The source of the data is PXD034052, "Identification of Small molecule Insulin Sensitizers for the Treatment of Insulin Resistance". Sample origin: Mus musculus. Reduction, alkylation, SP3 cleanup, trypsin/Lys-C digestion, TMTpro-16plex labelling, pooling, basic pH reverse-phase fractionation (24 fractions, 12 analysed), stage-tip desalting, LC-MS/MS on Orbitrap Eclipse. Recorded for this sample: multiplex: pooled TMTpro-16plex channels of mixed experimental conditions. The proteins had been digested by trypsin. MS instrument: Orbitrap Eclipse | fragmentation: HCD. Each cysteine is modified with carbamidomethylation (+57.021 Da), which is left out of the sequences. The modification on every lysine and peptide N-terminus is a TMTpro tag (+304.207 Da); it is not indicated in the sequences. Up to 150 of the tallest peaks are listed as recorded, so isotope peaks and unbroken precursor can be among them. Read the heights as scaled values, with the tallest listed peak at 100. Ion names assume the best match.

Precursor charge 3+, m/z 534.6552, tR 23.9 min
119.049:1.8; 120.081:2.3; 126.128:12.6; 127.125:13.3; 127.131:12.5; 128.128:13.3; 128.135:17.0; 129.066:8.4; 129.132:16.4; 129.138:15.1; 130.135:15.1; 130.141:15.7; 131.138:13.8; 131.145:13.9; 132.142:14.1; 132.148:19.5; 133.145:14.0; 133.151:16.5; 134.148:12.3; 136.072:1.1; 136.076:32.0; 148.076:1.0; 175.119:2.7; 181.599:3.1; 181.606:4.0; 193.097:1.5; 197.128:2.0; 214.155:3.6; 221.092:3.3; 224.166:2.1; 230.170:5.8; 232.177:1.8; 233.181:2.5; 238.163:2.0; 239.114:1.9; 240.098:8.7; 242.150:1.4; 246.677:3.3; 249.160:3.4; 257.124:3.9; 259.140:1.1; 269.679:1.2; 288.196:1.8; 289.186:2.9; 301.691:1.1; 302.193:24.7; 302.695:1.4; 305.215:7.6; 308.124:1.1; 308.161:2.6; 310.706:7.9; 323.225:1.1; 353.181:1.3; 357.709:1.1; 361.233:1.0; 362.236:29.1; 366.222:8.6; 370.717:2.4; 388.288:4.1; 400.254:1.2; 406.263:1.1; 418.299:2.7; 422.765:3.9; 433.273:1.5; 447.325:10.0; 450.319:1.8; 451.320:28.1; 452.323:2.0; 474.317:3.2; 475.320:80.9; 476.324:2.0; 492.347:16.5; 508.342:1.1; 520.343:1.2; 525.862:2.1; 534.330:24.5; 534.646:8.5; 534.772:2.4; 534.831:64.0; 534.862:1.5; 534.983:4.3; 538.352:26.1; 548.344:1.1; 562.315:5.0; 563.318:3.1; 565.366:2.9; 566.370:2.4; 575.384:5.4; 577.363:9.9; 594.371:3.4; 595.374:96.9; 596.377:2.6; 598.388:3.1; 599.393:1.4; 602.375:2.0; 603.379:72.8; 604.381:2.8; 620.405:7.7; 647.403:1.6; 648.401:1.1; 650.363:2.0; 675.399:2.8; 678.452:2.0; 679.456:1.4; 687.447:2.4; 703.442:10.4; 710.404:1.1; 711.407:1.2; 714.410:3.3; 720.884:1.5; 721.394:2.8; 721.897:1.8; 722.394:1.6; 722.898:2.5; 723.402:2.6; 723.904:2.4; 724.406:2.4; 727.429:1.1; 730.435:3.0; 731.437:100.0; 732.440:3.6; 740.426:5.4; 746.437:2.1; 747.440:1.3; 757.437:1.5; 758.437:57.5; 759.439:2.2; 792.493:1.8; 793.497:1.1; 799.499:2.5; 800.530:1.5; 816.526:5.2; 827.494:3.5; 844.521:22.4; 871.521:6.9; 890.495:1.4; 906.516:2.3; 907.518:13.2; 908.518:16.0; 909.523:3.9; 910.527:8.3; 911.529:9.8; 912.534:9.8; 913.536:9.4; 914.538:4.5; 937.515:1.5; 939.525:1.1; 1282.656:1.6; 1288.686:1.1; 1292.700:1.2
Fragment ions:
y1 +K	451.320
y2 +S	538.352
y2^2	269.679
y3 +G	595.374
y4 +Y	758.437
y5 +L	871.521
b1 +G	362.236
b2 +I	475.320
b3 +Q	603.379
b4 +Q	731.437
b5 +L	844.521
y2-H2O	520.343
y3-H2O	577.363
y3-H2O^2	289.186
y4-H2O	740.426
y4-H2O^2	370.717
b4-NH3	714.410
b5-NH3	827.494
a2	447.325
a3	575.384
a4	703.442
a5	816.526
int. YG-CO	193.097
int. IQ-CO	214.155
int. YG	221.092
int. IQ	242.150
int. QQ	257.124
int. YGS	308.124
imm Y	136.076
whole tag	305.215
reporter	126.128
reporter	127.125
reporter	127.131
reporter	128.128
reporter	128.135
reporter	129.132
reporter	129.138
reporter	130.135
reporter	130.141
reporter	131.138
reporter	131.145
reporter	132.142
reporter	132.148
reporter	133.145
reporter	133.151
reporter	134.148
y1+i	452.323
b2+i	476.324
y3+i	596.377
b3+i	604.381
b4+i	732.440
y4+i	759.439
Putative peptide: GIQQLYGSK
Posterior probability: 0.99
Monoisotopic mass: 1600.9434 Da
Precursor error: +0.2 ppm
Bonds covered: 8 of 8
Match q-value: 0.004
Protein: Matrix metalloproteinase-14 (Mmp14, P53690)
Residues: 278-286
Observed mass: 1600.944 Da